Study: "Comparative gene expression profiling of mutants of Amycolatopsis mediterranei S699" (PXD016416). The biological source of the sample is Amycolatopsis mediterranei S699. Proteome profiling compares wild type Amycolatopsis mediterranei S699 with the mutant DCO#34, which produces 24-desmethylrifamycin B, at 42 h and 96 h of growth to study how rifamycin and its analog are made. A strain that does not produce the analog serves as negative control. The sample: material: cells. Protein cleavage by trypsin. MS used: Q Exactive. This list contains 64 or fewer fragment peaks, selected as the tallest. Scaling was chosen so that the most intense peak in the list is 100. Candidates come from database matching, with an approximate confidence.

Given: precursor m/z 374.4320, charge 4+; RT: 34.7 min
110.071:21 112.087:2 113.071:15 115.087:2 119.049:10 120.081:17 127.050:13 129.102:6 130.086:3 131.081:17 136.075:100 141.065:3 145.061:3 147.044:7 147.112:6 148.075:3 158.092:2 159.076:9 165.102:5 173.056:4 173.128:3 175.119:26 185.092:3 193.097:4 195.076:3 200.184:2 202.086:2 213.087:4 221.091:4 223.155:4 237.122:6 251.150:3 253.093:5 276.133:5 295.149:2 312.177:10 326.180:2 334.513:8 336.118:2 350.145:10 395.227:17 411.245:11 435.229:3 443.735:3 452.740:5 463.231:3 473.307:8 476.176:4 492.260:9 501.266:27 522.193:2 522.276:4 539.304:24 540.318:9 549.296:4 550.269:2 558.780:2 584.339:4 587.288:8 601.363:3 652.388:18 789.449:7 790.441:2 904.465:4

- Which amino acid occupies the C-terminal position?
  The residue is arginine (R).

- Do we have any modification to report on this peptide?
  No modifications to list.

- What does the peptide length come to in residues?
  Number of residues: 13.

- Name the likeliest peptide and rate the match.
  #1 GTYGDPDHIQVHR - 99%

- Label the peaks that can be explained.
  110.071,imm(H)
112.087,imm(R-NH3)
131.081,a2
136.075,imm(Y)
141.065,b2-H2O
145.061,internal GD-CO
158.092,y1-NH3
159.076,b2
173.056,internal GD
175.119,y1
185.092,internal DP-CO
193.097,internal YG-CO
213.087,internal DP
221.091,internal YG
223.155,internal HI-CO
251.150,internal HI
253.093,internal DH
295.149,y2-NH3
312.177,y2
334.513,y8^3+
336.118,internal YGD
350.145,internal PDH
395.227,y6^2+
411.245,y3
443.735,y7-H2O^2+
452.740,y7^2+
463.231,internal PDHI
476.176,b5-H2O
492.260,y8-H2O^2+
501.266,y8^2+
522.276,y4-NH3
539.304,y4
550.269,y9-NH3^2+
558.780,y9^2+
587.288,y10^2+
652.388,y5
789.449,y6
904.465,y7

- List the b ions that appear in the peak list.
  b2.

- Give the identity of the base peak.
  Peak m/z 136.075 -> imm(Y): the immonium ion of tyrosine.

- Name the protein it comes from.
  LmbE family protein (RAM_03225, A0A9R0NR70), residues 127 to 139.

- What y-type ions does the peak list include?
  y1, y2, y3, y4, y5, y6, y7, y8, y9 and y10.